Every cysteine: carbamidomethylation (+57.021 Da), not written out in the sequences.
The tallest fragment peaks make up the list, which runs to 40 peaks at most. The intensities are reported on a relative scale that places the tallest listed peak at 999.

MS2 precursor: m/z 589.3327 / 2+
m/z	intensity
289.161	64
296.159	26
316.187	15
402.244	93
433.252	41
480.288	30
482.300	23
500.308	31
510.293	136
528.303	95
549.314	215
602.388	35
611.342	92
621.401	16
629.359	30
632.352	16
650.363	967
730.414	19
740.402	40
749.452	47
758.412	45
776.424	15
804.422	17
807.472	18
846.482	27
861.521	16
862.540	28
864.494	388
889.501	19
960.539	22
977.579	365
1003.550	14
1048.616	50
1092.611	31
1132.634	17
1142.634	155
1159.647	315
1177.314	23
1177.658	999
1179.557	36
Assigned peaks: y2 = 289.161 | b3-18 = 296.159 | int(K[hydroxyisobutyryl]T) = 316.187 | y3 = 402.244 | y7-18^2+ = 480.288 | a4 = 500.308 | b4-18 = 510.293 | b4 = 528.303 | y4 = 549.314 | b5-18 = 611.342 | b5 = 629.359 | y5-18 = 632.352 | y5 = 650.363 | b6-18 = 758.412 | b6 = 776.424 | y6-18 = 846.482 | y6 = 864.494 | b7 = 889.501 | y7-17 = 960.539 | y7 = 977.579 | b8 = 1003.550 | y8 = 1048.616 | precursor = 1177.658
Top candidate: EALK[hydroxyisobutyryl]TFLNR - 0.90
Modified residues: hydroxyisobutyrylation on K4
Elemental formula: C53H88N14O16
Calculated monoisotopic mass: 1176.6503 Da
Share of listed intensity explained: 81%
Cleavages seen: 8 of 8
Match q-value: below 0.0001
Species: Mus musculus

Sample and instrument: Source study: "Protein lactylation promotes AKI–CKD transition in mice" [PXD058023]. Material from Mus musculus was analysed. Recorded for this sample: material: kidney. Enzyme used for proteolysis: trypsin. Data acquired on timsTOF Pro. The software merged each recognised isotope cluster into one peak at charge 1.